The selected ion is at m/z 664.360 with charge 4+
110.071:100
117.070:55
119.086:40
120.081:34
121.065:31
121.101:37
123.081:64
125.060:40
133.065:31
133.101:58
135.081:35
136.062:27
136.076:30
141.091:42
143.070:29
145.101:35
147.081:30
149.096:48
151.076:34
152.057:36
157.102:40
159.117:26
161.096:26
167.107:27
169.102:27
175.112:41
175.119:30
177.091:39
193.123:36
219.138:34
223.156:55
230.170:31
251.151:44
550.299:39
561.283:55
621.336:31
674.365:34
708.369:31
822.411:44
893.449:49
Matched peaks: {"H immonium": 110.071, "F immonium": 120.081, "Y immonium": 136.076, "y1": 175.119, "a2": 223.156, "tag ion": 230.170, "b2": 251.151, "y4": 550.299, "b4": 561.283, "y5": 621.336, "b5": 674.365, "y6": 708.369, "y7": 822.411, "y8": 893.449}
Proposed peptides:
- HIYFITGETK(+229.16)DQVANSAFVER [fairly high]
Elemental formula: C117[13C]4H185N30[15N]O36; Explained intensity: 39%; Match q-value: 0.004; Protein: Heat shock protein HSP 90-alpha (Hsp90aa1, P07901); Precursor neutral mass: 2653.411 Da; Order taken from the database: H1-I2, Y3-F4, T6-V13, F18-E20

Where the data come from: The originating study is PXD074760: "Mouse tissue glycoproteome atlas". The material is from Mus musculus. Recorded for this sample: strain: C57BL/6N; material: small intestine; extract: glycopeptide enriched (ZIC-HILIC); sex: 5 male and 5 female mice plus pooled reference in one TMT set. Protein digestion was performed with trypsin. Instrument: Orbitrap Exploris 240; fragmentation: HCD.